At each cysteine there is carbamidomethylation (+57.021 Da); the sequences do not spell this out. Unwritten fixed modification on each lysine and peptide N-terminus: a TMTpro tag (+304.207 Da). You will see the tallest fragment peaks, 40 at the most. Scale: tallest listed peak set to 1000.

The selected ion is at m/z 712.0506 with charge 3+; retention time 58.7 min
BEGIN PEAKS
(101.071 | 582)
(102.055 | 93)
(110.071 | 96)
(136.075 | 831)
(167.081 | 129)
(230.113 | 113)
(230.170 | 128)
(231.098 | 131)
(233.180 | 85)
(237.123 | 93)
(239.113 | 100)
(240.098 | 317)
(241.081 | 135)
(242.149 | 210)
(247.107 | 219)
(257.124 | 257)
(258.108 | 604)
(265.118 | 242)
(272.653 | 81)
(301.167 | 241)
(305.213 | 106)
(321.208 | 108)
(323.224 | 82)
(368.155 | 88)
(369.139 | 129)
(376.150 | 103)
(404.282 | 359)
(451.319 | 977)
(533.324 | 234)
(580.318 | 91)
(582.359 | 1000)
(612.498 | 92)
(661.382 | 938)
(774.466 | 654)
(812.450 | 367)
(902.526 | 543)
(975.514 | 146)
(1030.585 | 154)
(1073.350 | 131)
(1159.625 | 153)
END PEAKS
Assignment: VEQLQQEYTEMK
Estimated probability: 99%
PTMs: only the fixed ones
Mass error: +1.2 ppm
Explained intensity: 84%
From protein: E3 ubiquitin/ISG15 ligase TRIM25 (TRIM25, Q14258)
Residues: 238-249
Taxon: Homo sapiens
Ion assignments: 451.319 (y1), 582.359 (y2), 812.450 (y4), 975.514 (y5), 404.282 (b1), 533.324 (b2), 661.382 (b3), 774.466 (b4), 902.526 (b5), 1030.585 (b6), 1159.625 (b7), 230.113 (internal EQ-CO), 231.098 (internal TE), 237.123 (internal YT-CO), 240.098 (internal EQ-H2O), 242.149 (internal QL), 247.107 (internal YT-H2O), 257.124 (internal QQ), 258.108 (internal EQ), 265.118 (internal YT), 101.071 (Q immonium), 102.055 (E immonium), 136.075 (Y immonium), 305.213 (intact tag)

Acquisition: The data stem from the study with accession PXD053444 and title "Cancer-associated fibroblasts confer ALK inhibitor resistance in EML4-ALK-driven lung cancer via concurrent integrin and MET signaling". Taxon: Homo sapiens. The study asks how cancer-associated fibroblasts make EML4-ALK-driven non-small cell lung cancer cells resistant to ALK kinase inhibitors. Cell-type-specific labelling with amino acid precursors (CTAP) was combined with TMTpro 16-plex expression proteomics to compare cancer cells in monoculture and in coculture with fibroblasts, treated with vehicle (DMSO) or an ALK inhibitor, with 4 replicates each. All runs here are high-pH fractions of one multiplexed pool. Sample details: run type: fraction series; extract: whole proteome (no phospho-enrichment); tmt channels: vehicle (DMSO) or ALK inhibitor (AL1), monoculture or coculture with fibroblasts, 4 replicates each; fraction: 11. The digest was prepared with trypsin. Spectra were recorded on Q Exactive using HCD fragmentation.